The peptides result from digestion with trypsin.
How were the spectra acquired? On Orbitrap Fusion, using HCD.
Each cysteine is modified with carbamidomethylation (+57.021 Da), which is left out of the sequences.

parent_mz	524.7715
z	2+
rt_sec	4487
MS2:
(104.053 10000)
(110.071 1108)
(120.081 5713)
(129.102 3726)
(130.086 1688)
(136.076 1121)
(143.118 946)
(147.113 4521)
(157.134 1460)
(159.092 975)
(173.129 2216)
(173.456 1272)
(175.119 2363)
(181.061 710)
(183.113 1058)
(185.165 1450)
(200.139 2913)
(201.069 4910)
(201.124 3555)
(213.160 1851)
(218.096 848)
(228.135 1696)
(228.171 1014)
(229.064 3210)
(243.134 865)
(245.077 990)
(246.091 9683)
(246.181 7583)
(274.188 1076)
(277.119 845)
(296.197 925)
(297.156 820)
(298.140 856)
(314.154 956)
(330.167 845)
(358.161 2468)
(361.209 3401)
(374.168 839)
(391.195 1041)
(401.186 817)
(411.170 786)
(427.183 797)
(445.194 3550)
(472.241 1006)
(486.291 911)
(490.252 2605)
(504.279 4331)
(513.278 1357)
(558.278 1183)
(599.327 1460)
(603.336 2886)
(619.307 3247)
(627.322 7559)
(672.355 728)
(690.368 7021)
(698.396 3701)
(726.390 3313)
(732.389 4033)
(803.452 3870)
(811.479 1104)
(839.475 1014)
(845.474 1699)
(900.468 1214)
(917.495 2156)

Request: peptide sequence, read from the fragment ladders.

Precursor record: m/z 524.7715 | charge 2+ | neutral mass 1047.528 Da.

Reading from the C-terminal end, the y series starts at water plus a proton (19.018):
y1 147.113: +128.095 = K
y2 246.181: +99.068 = V
y3 361.209: +115.028 = D
y4 490.252: +129.043 = E
y5 603.336: +113.084 = L/I
y6 690.368: +87.032 = S
y7 803.452: +113.084 = L/I
y8 917.495: +114.043 = N
What is left from the last y ion to MH+: 131.04 = M

The peptide that matches is MNLSLEDVK, with a calculated mass of 1047.527 Da. These steps cannot tell L from I.

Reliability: near certain, 99%
Annotation:
m/z 104.053: imm. M
m/z 129.102: y1-H2O
m/z 130.086: y1-NH3
m/z 147.113: y1
m/z 173.129: internal-LS-CO
m/z 183.113: internal-LS-H2O
m/z 200.139: internal-NL-CO
m/z 201.124: internal-LS
m/z 218.096: a2
m/z 228.135: internal-NL
m/z 228.171: y2-H2O
m/z 229.064: b2-NH3
m/z 243.134: internal-LE
m/z 245.077: internal-ED
m/z 246.091: b2
m/z 246.181: y2
m/z 330.167: internal-SLE
m/z 358.161: internal-LED
m/z 361.209: y3
m/z 445.194: internal-SLED
m/z 472.241: y4-H2O
m/z 490.252: y4
m/z 603.336: y5
m/z 672.355: y6-H2O
m/z 690.368: y6
m/z 803.452: y7
m/z 900.468: y8-NH3
m/z 917.495: y8
Probable second peptide in the scan: IRENNVIIDISER/3 at m/z 524.29, with y1 175.119, y3 391.195, y4 504.279, b4 513.278, y5 619.307, b5 627.322, b6 726.390, y6 732.389, b7 839.475, y7 845.474